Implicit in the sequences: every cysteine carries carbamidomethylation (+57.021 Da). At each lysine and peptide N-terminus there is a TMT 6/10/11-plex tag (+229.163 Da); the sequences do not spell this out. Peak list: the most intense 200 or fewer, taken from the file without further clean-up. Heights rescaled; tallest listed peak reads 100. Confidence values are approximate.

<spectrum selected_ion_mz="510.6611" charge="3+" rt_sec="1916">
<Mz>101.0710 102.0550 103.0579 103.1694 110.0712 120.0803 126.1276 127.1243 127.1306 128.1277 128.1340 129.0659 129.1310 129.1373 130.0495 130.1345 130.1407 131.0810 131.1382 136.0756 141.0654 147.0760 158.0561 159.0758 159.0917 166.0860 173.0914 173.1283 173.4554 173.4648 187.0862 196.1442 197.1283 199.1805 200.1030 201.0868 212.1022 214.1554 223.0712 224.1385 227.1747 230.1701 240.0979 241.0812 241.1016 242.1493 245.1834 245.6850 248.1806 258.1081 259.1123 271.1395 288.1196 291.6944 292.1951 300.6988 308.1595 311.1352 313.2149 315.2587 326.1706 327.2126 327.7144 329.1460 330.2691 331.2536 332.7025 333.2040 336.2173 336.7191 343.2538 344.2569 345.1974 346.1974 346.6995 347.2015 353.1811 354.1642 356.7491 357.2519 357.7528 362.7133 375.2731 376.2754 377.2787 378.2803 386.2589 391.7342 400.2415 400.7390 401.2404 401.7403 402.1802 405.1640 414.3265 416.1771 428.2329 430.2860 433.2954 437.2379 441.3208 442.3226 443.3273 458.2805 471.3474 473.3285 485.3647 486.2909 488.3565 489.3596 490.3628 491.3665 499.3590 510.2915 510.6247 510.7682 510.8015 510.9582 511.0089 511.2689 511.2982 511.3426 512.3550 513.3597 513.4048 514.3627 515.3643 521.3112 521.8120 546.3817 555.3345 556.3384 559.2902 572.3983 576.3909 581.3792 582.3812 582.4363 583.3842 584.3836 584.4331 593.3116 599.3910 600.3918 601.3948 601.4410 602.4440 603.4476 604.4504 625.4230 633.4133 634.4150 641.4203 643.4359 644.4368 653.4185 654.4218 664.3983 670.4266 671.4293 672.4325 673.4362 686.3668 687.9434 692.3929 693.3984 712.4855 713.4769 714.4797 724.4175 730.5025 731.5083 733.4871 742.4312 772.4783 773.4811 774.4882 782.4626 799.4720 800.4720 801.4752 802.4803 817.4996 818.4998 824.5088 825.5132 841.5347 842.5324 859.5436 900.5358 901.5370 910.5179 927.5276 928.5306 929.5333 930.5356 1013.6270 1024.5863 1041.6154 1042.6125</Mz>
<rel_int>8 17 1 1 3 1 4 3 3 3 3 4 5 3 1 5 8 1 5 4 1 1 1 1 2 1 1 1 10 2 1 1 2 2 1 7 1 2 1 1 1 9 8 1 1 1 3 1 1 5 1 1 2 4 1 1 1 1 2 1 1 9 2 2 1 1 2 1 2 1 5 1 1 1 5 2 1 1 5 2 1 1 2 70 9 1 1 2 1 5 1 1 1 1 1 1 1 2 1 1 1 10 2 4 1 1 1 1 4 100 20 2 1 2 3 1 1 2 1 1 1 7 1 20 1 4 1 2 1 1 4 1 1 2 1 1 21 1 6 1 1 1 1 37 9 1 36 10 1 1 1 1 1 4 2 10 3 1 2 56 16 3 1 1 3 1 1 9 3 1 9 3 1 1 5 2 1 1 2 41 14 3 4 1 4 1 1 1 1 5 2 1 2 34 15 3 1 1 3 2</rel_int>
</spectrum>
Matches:
  LVASAEQLLK, very high
PTMs: only the fixed ones; Error: +1.3 ppm; Backbone bonds with an ion: 9 of 9; Protein: Dipeptidyl peptidase 3 (DPP3, Q9NY33); Protein positions: 346-355; Taxon: Homo sapiens; Neutral mass: 1528.961 Da
Annotated peaks: 101.0710 immonium Q, 102.0550 immonium E, 103.0579 immonium E isotope, 126.1276 reporter ion, 127.1243 reporter ion, 127.1306 reporter ion, 128.1277 reporter ion, 128.1340 reporter ion, 129.1310 reporter ion, 129.1373 reporter ion, 130.1345 reporter ion, 130.1407 reporter ion, 131.0810 internal AS-CO, 131.1382 reporter ion, 141.0654 internal AS-H2O, 159.0758 internal AS, 173.0914 internal AE-CO, 199.1805 internal LL-CO, 201.0868 internal AE, 214.1554 internal QL-CO, 227.1747 internal LL, 230.1701 intact tag, 240.0979 internal EQ-H2O, 241.1016 internal EQ-H2O isotope, 242.1493 internal QL, 245.1834 y2++, 245.6850 y2++ isotope, 258.1081 internal EQ, 259.1123 internal EQ isotope, 288.1196 internal SAE, 311.1352 internal AEQ-H2O, 315.2587 a1, 329.1460 internal AEQ, 343.2538 b1, 344.2569 b1 isotope, 376.2754 y1, 377.2787 y1 isotope, 378.2803 y1 2nd isotope, 414.3265 a2, 416.1771 internal SAEQ, 442.3226 b2, 443.3273 b2 isotope, 471.3474 y2-H2O, 485.3647 a3, 489.3596 y2, 490.3628 y2 isotope, 491.3665 y2 2nd isotope, 513.3597 b3, 514.3627 b3 isotope, 515.3643 b3 2nd isotope, 572.3983 a4, 582.3812 b4-H2O, 583.3842 b4-H2O isotope, 584.3836 b4-H2O 2nd isotope, 584.4331 y3-H2O, 600.3918 b4, 601.3948 b4 isotope, 602.4440 y3, 603.4476 y3 isotope, 604.4504 y3 2nd isotope, 643.4359 a5, 644.4368 a5 isotope, 653.4185 b5-H2O, 654.4218 b5-H2O isotope, 671.4293 b5, 672.4325 b5 isotope, 673.4362 b5 2nd isotope, 713.4769 y4-NH3, 714.4797 y4-NH3 isotope, 730.5025 y4, 731.5083 y4 isotope, 772.4783 a6, 773.4811 a6 isotope, 774.4882 a6 2nd isotope, 782.4626 b6-H2O, 800.4720 b6, 801.4752 b6 isotope, 802.4803 b6 2nd isotope, 841.5347 y5-H2O, 842.5324 y5-H2O isotope, 859.5436 y5, 900.5358 a7, 901.5370 a7 isotope, 910.5179 b7-H2O, 928.5306 b7, 929.5333 b7 isotope, 930.5356 b7 2nd isotope, 1024.5863 b8-NH3, 1041.6154 b8, 1042.6125 b8 isotope

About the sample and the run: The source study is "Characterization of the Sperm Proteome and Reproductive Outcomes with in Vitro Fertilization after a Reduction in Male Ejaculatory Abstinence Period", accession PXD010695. Taxon: Homo sapiens. Recorded for this sample: material: sperm from semen; clinical group: normal. Cleaved with trypsin. Spectra from Orbitrap Fusion, fragmentation method HCD.